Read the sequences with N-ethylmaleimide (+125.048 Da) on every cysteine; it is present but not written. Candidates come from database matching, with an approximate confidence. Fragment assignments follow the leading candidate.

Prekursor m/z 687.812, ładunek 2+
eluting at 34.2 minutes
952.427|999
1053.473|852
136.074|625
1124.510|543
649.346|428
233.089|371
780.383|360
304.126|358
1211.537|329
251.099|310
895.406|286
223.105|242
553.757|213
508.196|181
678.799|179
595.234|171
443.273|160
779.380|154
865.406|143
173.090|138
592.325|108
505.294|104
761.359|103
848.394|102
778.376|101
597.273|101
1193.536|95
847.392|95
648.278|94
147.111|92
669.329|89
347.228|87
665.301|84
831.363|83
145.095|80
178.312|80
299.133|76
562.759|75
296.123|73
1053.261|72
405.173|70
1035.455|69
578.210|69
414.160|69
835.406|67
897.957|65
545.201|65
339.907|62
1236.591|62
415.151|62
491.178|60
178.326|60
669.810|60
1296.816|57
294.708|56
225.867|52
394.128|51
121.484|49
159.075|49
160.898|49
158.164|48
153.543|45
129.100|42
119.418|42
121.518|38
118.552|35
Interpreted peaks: y(1)-18 = 129.10; imm(Y) = 136.07; int(AT-28) = 145.10; y(1) = 147.11; int(SA) = 159.08; int(AT) = 173.09; a(2) = 223.11; b(2)-18 = 233.09; b(2) = 251.10; b(3)-18 = 304.13; y(3) = 347.23; b(4)-18 = 405.17; y(5) = 505.29; y(12)-18(2+) = 553.76; y(12)(2+) = 562.76; y(6) = 592.33; b(6) = 595.23; y(13)-18(2+) = 597.27; y(7) = 649.35; p-18(2+) = 678.80; y(8) = 780.38; y(9) = 895.41; y(10) = 952.43; y(11)-18 = 1035.46; y(11) = 1053.47; y(12) = 1124.51; y(13)-18 = 1193.54; y(13) = 1211.54
Putative IDs: {"YSATGDMGSSASLK": "99%"}
Formula: C56H91N15O23S; Monoisotopic mass: 1373.6133 Da; Cleavages seen: 11 of 13

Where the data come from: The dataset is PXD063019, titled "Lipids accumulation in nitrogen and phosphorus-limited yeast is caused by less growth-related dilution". Species listed for the study: Yarrowia lipolytica and Rhodotorula toruloides. Experimental condition: strain: IFO0880; material: cells; method: label-free data-dependent acquisition, Orbitrap Fusion Lumos. The protease used was trypsin. Frag. method: HCD.